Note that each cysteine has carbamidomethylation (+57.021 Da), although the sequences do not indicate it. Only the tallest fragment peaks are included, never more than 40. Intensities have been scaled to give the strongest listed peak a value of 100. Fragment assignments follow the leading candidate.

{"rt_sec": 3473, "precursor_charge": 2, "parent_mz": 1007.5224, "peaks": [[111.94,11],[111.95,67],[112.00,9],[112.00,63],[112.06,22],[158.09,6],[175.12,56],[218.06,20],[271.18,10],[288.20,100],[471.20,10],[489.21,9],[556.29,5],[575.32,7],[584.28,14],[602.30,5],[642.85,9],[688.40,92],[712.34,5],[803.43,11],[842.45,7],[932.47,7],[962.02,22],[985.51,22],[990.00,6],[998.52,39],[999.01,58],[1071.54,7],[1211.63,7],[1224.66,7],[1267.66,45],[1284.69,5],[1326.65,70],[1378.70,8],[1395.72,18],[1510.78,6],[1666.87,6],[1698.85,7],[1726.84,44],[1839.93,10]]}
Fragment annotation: 175.12 -> y(1) +R; 288.20 -> y(2) +I; 575.32 -> y(5) +ASE; 688.40 -> y(6) +L; 803.43 -> y(7) +D; 932.47 -> y(8) +E; 1284.69 -> y(11) +PVR; 642.85 -> y(11)^2; 842.45 -> y(15)^2; 218.06 -> b(2) +GC; 489.21 -> b(5) +IGT; 602.30 -> b(6) +I; 1326.65 -> b(12); 1510.78 -> b(14) +LA; 1726.84 -> b(16) +SE; 1839.93 -> b(17) +I; 158.09 -> y(1)-NH3; 271.18 -> y(2)-NH3; 1071.54 -> y(9)-NH3; 1267.66 -> y(11)-NH3; 1395.72 -> y(12)-NH3; 1666.87 -> y(15)-NH3; 471.20 -> b(5)-H2O; 584.28 -> b(6)-H2O; 712.34 -> b(7)-H2O; 1698.85 -> a(16); 998.52 -> precursor-H2O^2; 999.01 -> precursor-NH3^2
Hits:
1. GCIGTIQPVREDLASEIR [0.99]
Mods: only the fixed ones
Matched intensity: 73%
Protein: AMMECR1 domain-containing protein (Q6EXA5)
Position in protein: 301-318
Measured neutral mass: 2013.030 Da
Order taken from the database: G1-C2, G4-T5, P8-R10, S15-E16

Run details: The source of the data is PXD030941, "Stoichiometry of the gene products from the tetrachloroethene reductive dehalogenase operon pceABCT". Sample species: Dehalobacter restrictus. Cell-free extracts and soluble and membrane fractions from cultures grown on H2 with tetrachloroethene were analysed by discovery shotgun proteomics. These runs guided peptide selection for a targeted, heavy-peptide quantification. Digestion protease: trypsin. Spectra from Orbitrap Exploris 480, fragmentation method HCD.